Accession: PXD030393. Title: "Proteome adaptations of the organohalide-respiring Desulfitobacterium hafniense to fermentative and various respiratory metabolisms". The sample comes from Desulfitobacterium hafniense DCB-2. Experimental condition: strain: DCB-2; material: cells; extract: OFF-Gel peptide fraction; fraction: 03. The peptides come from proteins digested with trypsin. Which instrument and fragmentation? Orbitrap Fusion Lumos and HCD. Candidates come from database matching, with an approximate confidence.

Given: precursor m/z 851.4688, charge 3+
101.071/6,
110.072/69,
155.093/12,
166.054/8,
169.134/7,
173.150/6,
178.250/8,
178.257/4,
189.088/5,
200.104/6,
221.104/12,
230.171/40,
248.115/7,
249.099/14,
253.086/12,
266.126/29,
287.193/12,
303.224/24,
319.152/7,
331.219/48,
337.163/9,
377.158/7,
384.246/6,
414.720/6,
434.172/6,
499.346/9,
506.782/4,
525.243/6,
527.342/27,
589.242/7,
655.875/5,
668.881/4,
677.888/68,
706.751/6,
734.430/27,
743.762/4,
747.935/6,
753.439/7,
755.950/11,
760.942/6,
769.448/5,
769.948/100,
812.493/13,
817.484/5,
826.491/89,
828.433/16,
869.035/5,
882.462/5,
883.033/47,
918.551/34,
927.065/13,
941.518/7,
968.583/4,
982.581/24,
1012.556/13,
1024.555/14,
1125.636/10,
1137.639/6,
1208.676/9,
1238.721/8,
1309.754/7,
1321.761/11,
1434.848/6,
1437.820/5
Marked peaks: [(101.071, "imm. Q"), (110.072, "imm. H"), (166.054, "y1"), (189.088, "y2-CH4SO"), (200.104, "internal-AQ"), (230.171, "cleaved tag"), (253.086, "y2"), (266.126, "internal-QH"), (303.224, "a1"), (331.219, "b1"), (337.163, "internal-AQH"), (434.172, "y4-H2O"), (499.346, "a3"), (525.243, "y5-CH4SO"), (527.342, "b3"), (589.242, "y5"), (668.881, "b8-H2O 2+"), (677.888, "b8 2+"), (734.430, "b9 2+"), (753.439, "b5"), (760.942, "b10-H2O 2+"), (769.948, "b10 2+"), (817.484, "b11-H2O 2+"), (826.491, "b11 2+"), (828.433, "internal-PEK[TMT6plex]ED"), (883.033, "b12 2+"), (918.551, "b13 2+"), (941.518, "internal-PEK[TMT6plex]EDL"), (982.581, "b14 2+")]
Possible peptides:
1. [TMT6plex]-TPVPEK[TMT6plex]EDLALLAQHQASM[Oxidation] [99%]
Modifications: a TMT 6/10/11-plex tag on the N-terminus, a TMT 6/10/11-plex tag on K6 and oxidation on M19; Calculated mass: 2551.3722 Da; Protein match: Precorrin-4 C11-methyltransferase (Dhaf_1298, B8G236); Organism: Desulfitobacterium hafniense; Residues the ladder does not order: P2-V3, P4-E5, K6-D8, H15-A17